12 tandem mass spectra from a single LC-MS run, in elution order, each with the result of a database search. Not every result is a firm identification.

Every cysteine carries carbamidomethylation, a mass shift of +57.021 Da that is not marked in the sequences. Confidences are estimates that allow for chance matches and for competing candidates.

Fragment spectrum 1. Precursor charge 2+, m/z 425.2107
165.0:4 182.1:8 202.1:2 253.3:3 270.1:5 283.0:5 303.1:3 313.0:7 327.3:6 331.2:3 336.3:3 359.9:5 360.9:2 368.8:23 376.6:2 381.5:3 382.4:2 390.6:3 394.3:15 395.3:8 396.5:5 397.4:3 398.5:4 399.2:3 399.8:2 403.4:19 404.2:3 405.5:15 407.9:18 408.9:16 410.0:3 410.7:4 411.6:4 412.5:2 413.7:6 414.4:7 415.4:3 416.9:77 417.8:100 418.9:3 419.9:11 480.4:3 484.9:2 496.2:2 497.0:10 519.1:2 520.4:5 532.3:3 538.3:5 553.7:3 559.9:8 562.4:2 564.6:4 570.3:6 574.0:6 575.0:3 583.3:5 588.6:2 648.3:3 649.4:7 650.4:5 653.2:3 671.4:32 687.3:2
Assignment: unknown

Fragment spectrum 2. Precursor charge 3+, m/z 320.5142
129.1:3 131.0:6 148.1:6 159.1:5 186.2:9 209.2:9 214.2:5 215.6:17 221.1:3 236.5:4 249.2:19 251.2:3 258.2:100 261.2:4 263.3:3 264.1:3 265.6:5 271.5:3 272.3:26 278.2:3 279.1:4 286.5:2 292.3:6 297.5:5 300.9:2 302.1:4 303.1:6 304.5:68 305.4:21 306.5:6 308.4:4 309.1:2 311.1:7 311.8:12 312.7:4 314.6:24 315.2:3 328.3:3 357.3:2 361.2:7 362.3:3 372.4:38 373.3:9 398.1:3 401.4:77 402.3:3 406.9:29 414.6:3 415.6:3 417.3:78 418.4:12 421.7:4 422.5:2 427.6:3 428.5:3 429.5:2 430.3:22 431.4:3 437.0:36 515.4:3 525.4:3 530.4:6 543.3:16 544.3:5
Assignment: KGDELRNK (0.40)
Fragment matches:
y2 261.2
y3 417.3
y3++ 209.2
y4 530.4
b2 186.2
b4 430.3
b4++ 215.6
b5 543.3
precursor-H2O+++ 314.6
y3 M+1 418.4
b4 M+1 431.4
b5 M+1 544.3

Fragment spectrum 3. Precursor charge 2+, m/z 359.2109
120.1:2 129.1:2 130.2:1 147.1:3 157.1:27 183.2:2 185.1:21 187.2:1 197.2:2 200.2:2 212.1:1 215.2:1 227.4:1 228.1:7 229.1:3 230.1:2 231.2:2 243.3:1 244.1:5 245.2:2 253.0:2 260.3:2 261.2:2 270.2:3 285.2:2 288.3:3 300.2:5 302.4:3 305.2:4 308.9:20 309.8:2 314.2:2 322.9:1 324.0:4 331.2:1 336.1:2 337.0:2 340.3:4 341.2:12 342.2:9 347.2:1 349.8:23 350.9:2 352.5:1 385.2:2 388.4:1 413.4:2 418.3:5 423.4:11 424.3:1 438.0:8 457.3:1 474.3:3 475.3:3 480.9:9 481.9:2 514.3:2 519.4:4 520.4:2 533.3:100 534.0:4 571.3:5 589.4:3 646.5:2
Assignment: ALDLASK (0.45) / ALDGLTK (0.25)
Fragment matches (first sequence):
y1 147.1
y3 305.2
y4 418.3
y5 533.3
y6 646.5
b2 185.1
b3 300.2
b6 571.3
y1-H2O 129.1
y3-NH3 288.3
a2 157.1

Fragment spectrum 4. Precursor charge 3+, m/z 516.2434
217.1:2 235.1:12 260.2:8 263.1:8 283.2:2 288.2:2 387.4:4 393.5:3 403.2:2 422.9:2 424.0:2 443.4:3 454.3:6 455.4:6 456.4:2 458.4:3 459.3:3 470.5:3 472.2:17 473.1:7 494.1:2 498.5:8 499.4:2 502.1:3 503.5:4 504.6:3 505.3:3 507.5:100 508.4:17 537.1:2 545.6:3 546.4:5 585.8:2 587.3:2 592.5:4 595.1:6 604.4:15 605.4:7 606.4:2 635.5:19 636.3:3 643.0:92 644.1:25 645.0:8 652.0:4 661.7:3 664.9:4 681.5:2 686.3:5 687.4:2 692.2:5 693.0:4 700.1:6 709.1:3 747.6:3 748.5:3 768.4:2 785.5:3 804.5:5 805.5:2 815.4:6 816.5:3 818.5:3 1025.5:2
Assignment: YVTCCAFGGRDLK (0.35)
Fragment matches:
y2 260.2
y11++ 643.0
b2 263.1
b11-H2O++ 635.5
a2 235.1

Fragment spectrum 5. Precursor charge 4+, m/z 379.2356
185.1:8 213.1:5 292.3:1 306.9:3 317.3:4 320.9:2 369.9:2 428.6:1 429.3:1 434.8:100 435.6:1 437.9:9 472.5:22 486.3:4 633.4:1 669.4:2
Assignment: VIARTVLGAFGGKPK (0.90)
Fragment matches:
y4 429.3
y5 486.3
y6 633.4
y6++ 317.3
y9++ 437.9
y13+++ 434.8
y14+++ 472.5
b2 213.1
b6++ 320.9
a2 185.1

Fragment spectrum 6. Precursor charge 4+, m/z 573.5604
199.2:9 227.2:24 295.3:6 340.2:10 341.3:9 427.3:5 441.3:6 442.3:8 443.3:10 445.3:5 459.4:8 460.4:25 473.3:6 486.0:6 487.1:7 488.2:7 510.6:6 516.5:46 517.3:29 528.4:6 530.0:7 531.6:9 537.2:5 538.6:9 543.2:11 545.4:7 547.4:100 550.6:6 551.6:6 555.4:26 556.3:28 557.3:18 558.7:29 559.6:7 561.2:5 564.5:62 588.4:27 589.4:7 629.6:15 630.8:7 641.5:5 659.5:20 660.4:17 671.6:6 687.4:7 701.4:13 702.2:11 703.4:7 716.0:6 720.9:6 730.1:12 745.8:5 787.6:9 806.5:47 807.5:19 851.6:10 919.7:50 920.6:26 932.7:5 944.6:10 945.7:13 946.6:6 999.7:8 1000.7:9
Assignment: QNGAMKAMGGVKSSCLLLAQVK (0.55)
Fragment matches:
y5 558.7
y6 671.6
y8 944.6
y9++ 516.5
y13++ 702.2
b7 701.4
y4-H2O 427.3
y5 M+1 559.6

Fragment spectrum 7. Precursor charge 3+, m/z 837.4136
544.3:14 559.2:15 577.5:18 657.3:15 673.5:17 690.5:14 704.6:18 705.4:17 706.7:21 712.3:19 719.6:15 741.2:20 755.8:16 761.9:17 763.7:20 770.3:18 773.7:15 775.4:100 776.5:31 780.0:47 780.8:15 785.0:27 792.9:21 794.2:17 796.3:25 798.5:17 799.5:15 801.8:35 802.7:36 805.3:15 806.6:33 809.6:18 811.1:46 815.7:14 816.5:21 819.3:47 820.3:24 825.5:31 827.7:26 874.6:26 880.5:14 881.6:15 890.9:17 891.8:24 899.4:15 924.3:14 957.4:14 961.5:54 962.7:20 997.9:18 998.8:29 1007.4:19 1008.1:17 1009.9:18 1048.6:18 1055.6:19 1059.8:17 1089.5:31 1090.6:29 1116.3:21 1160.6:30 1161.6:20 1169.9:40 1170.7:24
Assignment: no confident match

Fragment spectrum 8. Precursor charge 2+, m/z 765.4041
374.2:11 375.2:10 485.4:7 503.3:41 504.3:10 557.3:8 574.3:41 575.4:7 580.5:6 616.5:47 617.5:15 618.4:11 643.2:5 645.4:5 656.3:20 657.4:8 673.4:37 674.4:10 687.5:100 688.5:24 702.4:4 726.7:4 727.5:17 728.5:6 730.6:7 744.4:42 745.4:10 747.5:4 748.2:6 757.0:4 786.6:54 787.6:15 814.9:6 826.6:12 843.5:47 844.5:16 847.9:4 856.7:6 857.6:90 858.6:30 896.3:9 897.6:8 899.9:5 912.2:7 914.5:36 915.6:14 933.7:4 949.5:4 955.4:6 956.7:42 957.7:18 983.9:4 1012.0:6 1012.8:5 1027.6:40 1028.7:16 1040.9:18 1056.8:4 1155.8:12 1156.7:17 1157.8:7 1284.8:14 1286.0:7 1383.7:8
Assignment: (ac)-MTNNILANLELNK (0.40) / VEDRDQIGNISRK (0.20) / (ac)-MTNNIALNLELNK (0.15)
Fragment matches (first sequence):
y3 374.2
y5 616.5
y6 730.6
b10 1156.7
b12 1383.7
y4 or b4 503.3
y8-NH3 or b8-NH3 897.6
b8 or y8 914.5
y9 or b9 1027.6
y5 M+1 617.5
b10 M+1 1157.8

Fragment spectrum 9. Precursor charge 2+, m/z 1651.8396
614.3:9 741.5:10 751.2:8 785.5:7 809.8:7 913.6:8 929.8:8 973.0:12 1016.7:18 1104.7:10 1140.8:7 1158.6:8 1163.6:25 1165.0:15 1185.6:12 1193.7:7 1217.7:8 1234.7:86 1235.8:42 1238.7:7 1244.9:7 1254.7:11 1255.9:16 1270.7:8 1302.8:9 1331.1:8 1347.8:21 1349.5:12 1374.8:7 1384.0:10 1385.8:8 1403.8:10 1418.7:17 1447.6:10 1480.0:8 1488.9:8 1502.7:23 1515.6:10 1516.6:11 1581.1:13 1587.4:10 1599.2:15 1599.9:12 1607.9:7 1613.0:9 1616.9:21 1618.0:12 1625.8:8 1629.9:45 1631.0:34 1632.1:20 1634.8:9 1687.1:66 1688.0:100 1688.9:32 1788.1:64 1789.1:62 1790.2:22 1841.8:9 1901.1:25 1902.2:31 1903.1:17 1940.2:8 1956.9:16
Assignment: none found

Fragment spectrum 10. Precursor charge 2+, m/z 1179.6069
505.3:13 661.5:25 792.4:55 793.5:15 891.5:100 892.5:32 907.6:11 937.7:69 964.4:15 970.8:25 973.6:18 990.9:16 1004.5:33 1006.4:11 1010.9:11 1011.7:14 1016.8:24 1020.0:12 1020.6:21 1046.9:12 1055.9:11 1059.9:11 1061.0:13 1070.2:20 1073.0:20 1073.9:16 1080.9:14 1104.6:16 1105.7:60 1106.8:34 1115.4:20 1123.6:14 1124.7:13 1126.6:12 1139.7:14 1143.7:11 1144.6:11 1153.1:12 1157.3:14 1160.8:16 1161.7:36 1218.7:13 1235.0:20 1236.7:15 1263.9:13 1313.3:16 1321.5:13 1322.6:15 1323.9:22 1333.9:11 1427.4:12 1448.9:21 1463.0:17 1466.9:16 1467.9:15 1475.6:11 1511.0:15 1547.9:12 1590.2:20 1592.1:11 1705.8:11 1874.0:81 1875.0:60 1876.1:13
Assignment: unidentified

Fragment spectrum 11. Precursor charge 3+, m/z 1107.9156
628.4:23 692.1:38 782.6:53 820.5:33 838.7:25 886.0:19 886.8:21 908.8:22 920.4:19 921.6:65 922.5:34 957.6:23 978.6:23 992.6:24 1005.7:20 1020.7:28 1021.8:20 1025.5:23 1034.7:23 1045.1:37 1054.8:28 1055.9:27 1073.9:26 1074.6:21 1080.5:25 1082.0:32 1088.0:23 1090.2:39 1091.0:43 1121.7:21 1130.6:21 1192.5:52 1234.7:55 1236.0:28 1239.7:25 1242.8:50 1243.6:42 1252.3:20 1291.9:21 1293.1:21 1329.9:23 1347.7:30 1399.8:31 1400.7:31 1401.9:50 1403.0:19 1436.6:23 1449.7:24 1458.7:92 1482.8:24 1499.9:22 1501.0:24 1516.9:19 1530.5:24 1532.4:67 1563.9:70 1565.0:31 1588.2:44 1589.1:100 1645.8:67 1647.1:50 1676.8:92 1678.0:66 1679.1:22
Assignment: unassigned

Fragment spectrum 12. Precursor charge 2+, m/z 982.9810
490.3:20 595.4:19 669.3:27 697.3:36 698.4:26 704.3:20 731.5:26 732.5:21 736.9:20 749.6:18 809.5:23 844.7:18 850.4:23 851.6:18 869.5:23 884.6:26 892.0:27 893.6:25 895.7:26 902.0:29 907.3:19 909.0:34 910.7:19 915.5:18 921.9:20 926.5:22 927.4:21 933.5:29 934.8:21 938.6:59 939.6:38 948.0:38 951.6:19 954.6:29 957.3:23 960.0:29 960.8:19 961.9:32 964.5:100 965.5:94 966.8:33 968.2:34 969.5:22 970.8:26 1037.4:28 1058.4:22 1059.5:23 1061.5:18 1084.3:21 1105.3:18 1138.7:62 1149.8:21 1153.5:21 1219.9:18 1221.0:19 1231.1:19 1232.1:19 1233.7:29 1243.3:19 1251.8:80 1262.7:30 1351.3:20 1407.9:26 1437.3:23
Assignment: none found

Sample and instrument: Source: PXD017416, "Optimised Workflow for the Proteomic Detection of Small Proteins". The sample was obtained from Bacillus subtilis subsp. subtilis str. 168. Conditions of this sample: strain: 168 trp+; material: cells (intracellular proteins); extract: Lys-C digest; method: LTQ Orbitrap Elite, CID. Ions fragmented via CID. Fragment m/z values are accurate only to about 0.5.